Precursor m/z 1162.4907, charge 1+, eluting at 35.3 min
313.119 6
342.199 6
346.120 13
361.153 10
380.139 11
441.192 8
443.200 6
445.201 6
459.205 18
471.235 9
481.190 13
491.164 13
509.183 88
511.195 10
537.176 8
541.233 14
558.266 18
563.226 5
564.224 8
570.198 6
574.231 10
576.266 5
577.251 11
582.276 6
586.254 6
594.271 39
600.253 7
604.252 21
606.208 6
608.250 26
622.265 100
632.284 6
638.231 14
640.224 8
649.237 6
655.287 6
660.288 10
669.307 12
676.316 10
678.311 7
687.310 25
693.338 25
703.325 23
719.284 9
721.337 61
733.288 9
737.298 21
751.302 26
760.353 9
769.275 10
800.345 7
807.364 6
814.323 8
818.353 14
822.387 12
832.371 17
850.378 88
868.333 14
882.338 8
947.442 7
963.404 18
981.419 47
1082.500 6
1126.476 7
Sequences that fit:
1. YSEEIVEMY, probability 0.99
Chemical formula: C52H75N9O19S
Precursor error: -5.7 ppm
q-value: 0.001
Protein's organism: Homo sapiens
Precursor neutral mass: 1161.483 Da
Residues the ladder does not order: Y1-E3
Matched peaks: {"313.119": "y2+", "342.199": "internal EIV", "346.120": "internal SEE", "380.139": "b3+", "459.205": "internal SEEI", "471.235": "internal EEIV", "481.190": "a4+", "509.183": "b4+", "541.233": "y4+", "594.271": "a5+", "604.252": "b5-H2O+", "622.265": "b5+", "693.338": "a6+", "703.325": "b6-H2O+", "721.337": "b6+", "822.387": "a7+", "832.371": "b7-H2O+", "850.378": "b7+", "963.404": "b8-H2O+", "981.419": "b8+"}

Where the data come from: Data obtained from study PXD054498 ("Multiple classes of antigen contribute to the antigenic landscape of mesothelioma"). Sample source (organism): Homo sapiens. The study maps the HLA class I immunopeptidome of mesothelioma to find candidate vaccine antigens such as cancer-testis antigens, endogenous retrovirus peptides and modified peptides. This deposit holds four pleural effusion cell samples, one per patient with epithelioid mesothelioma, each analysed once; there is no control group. Data were acquired on peptides that had not been treated with a protease. Recorded on Bruker Daltonics timsTOF series.